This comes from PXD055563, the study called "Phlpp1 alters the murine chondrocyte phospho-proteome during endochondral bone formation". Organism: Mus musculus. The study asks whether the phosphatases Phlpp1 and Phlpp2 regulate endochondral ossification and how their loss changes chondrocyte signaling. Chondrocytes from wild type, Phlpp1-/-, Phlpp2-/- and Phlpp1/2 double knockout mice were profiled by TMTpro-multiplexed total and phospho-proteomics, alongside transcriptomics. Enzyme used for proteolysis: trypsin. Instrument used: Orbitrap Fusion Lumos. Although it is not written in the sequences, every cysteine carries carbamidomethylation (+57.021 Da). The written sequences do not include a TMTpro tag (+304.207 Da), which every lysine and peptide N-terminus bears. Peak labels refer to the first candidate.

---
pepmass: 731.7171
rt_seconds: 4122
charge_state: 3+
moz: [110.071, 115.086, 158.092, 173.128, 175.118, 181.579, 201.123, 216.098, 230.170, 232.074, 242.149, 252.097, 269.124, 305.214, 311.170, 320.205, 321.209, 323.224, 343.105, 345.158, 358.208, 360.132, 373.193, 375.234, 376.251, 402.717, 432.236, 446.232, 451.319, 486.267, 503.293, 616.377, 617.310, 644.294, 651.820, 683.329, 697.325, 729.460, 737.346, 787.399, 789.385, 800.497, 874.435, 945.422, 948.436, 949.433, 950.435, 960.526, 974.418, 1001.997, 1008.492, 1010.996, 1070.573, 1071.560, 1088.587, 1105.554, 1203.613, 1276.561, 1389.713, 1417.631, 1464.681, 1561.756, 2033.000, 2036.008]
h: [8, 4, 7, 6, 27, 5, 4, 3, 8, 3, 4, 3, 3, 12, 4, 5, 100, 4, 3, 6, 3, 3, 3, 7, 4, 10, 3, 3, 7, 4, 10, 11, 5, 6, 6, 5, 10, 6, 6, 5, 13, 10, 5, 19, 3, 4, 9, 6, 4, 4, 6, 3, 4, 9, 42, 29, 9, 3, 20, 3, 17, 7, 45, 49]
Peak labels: 175.118 is y1 +R, 375.234 is y3 +SI, 503.293 is y4 +Q, 616.377 is y5 +I, 729.460 is y6 +L, 800.497 is y7 +A, 960.526 is y8 +C, 1088.587 is y9 +Q, 1203.613 is y10 +D, 1389.713 is y12 +SV, 1561.756 is y14 +GD, 402.717 is b5 2+, 446.232 is b6 2+ +S, 1105.554 is b8 +VD, 617.310 is b9 2+ +Q, 697.325 is b10 2+ +C, 1464.681 is b11 +A, 789.385 is b12 2+ +L, 158.092 is y1-NH3, 358.208 is y3-NH3, 486.267 is y4-NH3, 1070.573 is y9-H2O, 1071.560 is y9-NH3, 787.399 is b5-NH3, 874.435 is b6-NH3, 173.128 is internal SI-CO, 201.123 is internal SI, 216.098 is internal QS, 232.074 is internal CA, 242.149 is internal IQ, 345.158 is internal CAL, 360.132 is internal QCA, 305.214 is whole tag
Possible identities:
1. GNRGDSVDQCALIQSIR (0.99)
Elemental formula: C83[13C]7H154N28[15N]2O31S
Calculated mass: 2192.1293 Da
Matched intensity: 48%
Bonds covered: 12 of 16
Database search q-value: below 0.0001
Organism: Mus musculus
Precursor neutral mass: 2192.129 Da